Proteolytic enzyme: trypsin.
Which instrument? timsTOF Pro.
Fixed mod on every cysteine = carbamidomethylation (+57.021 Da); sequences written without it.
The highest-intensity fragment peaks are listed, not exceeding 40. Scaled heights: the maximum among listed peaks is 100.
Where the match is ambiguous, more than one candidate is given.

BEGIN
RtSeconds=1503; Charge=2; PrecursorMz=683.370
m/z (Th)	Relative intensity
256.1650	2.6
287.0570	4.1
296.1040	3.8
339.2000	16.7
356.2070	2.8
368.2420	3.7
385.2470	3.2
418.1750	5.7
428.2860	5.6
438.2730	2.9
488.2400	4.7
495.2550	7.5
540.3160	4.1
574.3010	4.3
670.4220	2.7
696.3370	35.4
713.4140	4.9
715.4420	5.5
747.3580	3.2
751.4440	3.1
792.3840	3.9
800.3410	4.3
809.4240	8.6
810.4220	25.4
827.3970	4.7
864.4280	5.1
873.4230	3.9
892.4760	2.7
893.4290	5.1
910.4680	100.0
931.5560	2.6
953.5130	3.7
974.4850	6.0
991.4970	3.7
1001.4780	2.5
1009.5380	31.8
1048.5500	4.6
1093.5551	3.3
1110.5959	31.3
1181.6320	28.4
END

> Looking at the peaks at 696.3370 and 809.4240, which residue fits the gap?
The spacing comes out at 113.0870. That corresponds to leucine or isoleucine (L/I), residue mass 113.0841.

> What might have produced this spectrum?
AIATVTINSNSFK
Probability: 99%

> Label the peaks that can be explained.
y4 at 495.2550 | y6 at 696.3370 | y7 at 809.4240 | y8 at 910.4680 | y9 at 1009.5380 | y10 at 1110.5959 | y11 at 1181.6320 | b3 at 256.1650 | b7 at 670.4220 | y7-NH3 at 792.3840 | y8-H2O at 892.4760 | y8-NH3 at 893.4290 | y10-NH3 at 1093.5551 | b4-H2O at 339.2000 | b5-H2O at 438.2730 | internal IATV at 385.2470

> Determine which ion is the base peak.
The ion observed at m/z 910.4680 is y8. It represents the last 8 residues (TINSNSFK), charge 1+.